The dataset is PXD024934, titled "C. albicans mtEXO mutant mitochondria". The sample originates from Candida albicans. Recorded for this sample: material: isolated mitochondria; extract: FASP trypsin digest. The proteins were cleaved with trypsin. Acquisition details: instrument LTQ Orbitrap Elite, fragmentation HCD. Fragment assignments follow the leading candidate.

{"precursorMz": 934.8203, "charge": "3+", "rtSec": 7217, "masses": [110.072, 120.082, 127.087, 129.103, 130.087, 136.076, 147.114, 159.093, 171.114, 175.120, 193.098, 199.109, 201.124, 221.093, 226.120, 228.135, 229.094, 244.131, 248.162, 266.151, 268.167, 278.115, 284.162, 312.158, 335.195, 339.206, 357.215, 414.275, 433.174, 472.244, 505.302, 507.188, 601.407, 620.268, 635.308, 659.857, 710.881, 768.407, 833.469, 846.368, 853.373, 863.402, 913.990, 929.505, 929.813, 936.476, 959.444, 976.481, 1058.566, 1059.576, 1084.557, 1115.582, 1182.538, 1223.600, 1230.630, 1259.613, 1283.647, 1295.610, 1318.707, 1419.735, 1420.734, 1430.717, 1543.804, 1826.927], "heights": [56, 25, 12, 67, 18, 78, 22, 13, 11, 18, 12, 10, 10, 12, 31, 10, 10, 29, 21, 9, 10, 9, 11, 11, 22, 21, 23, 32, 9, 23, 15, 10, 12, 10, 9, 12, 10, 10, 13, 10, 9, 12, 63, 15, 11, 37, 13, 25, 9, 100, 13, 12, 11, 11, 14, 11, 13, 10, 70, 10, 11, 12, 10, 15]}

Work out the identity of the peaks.
147.11: y(1) +K
248.16: y(2) +T
335.20: y(3) +S
505.30: y(5) +GL
833.47: y(9)
1059.58: y(11) +PE
1283.65: y(13) +SH
1430.72: y(14) +F
1543.80: y(15) +I
913.99: y(18)²⁺ +PSV
244.13: b(2) +DK
357.22: b(3) +L
472.24: b(4) +D
635.31: b(5) +Y
863.40: b(7) +NN
976.48: b(8) +I
129.10: y(1)-H2O
130.09: y(1)-NH3
159.09: y(3)-H2O²⁺
226.12: b(2)-H2O
339.21: b(3)-H2O
846.37: b(7)-NH3
959.44: b(8)-NH3
171.11: internal IG
201.12: internal SI
228.14: internal NI
229.09: internal NN
266.15: internal PSV-H2O
278.12: internal YN
284.16: internal PSV
507.19: internal DYNN
110.07: Imm-H
120.08: Imm-F
136.08: Imm-Y

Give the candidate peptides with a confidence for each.
- DKLDYNNIPSVIFSHPEAGSIGLSTK, probability 99%